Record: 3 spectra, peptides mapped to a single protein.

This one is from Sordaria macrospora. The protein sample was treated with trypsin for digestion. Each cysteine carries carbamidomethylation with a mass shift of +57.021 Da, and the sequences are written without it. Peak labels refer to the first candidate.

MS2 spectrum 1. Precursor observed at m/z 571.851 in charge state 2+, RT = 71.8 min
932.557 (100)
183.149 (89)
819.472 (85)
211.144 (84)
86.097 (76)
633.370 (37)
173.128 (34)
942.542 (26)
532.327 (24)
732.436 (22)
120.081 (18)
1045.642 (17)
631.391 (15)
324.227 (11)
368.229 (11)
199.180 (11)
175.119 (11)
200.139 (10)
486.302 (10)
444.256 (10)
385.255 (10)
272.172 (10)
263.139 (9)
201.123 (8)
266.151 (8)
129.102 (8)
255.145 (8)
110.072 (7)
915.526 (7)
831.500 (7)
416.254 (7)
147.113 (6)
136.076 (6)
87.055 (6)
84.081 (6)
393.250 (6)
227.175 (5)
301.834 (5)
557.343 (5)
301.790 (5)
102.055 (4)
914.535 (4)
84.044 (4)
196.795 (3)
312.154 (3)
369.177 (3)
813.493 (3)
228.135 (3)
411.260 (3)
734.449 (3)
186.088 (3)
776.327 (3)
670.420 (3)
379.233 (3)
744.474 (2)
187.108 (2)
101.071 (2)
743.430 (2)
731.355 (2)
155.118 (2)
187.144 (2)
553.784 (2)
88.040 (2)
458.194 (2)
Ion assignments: [(932.557, "y8"), (183.149, "a2"), (819.472, "y7"), (211.144, "b2"), (86.097, "L/I immonium"), (633.370, "y5"), (173.128, "LS-CO internal"), (732.436, "y6"), (120.081, "F immonium"), (1045.642, "y9"), (324.227, "b3"), (368.229, "y3-NH3"), (199.180, "LL-CO internal"), (175.119, "y1"), (486.302, "y4"), (385.255, "y3"), (201.123, "LS internal"), (915.526, "y8-NH3"), (393.250, "b4-H2O"), (227.175, "LL internal"), (914.535, "y8-H2O"), (411.260, "b4"), (187.108, "SV internal")]
Shortlist:
1) PLLSVFTPIR 0.98

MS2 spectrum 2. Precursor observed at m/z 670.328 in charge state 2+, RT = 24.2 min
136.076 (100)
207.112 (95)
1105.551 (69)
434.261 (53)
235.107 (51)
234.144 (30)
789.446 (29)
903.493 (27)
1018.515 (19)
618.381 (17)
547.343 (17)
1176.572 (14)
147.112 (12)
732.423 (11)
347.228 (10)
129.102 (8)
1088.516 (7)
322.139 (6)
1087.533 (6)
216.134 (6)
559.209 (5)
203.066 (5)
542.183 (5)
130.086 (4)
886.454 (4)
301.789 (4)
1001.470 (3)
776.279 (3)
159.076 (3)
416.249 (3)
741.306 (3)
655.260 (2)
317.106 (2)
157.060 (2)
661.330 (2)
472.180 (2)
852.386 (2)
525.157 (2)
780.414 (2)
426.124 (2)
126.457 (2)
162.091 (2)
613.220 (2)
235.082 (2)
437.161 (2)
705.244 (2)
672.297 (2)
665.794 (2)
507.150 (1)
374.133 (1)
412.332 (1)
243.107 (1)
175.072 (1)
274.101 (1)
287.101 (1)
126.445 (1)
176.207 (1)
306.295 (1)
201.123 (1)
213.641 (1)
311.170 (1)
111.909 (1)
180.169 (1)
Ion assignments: [(136.076, "Y immonium"), (207.112, "a2"), (1105.551, "y11"), (434.261, "y4"), (235.107, "b2"), (234.144, "y2"), (789.446, "y8"), (903.493, "y9"), (1018.515, "y10"), (618.381, "y6"), (547.343, "y5"), (1176.572, "y12"), (147.112, "y1"), (732.423, "y7"), (347.228, "y3"), (129.102, "y1-H2O"), (322.139, "b3"), (1087.533, "y11-H2O"), (216.134, "y2-H2O"), (203.066, "SD internal"), (130.086, "y1-NH3"), (886.454, "y9-NH3"), (776.279, "b8-NH3"), (159.076, "AS internal"), (416.249, "y4-H2O"), (317.106, "SDN internal"), (437.161, "b4"), (705.244, "b7-NH3"), (243.107, "GNA internal"), (175.072, "SD-CO internal"), (274.101, "ASD internal"), (201.123, "IS internal")]
Shortlist:
1) YASDNGNAISLSK 0.99

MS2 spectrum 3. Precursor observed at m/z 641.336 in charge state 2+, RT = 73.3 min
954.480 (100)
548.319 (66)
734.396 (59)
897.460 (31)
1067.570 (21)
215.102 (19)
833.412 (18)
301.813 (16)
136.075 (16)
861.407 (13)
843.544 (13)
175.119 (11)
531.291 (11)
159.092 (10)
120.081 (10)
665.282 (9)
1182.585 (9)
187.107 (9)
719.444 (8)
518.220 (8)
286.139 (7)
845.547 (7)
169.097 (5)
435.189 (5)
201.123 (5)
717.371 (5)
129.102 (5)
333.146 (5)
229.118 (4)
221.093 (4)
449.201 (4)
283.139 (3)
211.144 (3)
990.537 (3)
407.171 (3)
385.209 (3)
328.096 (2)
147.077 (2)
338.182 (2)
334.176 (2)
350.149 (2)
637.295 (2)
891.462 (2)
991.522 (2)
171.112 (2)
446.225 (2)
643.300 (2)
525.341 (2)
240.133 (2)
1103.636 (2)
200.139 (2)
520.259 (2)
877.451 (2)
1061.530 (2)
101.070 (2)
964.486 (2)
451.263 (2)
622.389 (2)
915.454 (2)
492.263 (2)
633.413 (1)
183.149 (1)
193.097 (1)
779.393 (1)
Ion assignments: [(954.480, "y7"), (548.319, "y4"), (734.396, "y5"), (897.460, "y6"), (1067.570, "y8"), (215.102, "b2"), (136.075, "Y immonium"), (175.119, "y1"), (531.291, "y4-NH3"), (159.092, "W immonium"), (1182.585, "y9"), (187.107, "a2"), (286.139, "DIG internal"), (201.123, "DI-CO internal"), (717.371, "y5-NH3"), (229.118, "DI internal"), (221.093, "GY internal"), (449.201, "DIGY internal"), (211.144, "PL internal"), (407.171, "GYW internal"), (385.209, "b4"), (338.182, "y2"), (334.176, "IGY internal"), (350.149, "YW internal"), (171.112, "IG internal"), (451.263, "y3"), (183.149, "PL-CO internal"), (193.097, "GY-CO internal")]
Shortlist:
1) VDIGYWPLYR 0.99

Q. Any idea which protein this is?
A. Sulfite reductase [NADPH] subunit beta (SMACR_07163, A0A8S8ZTY8).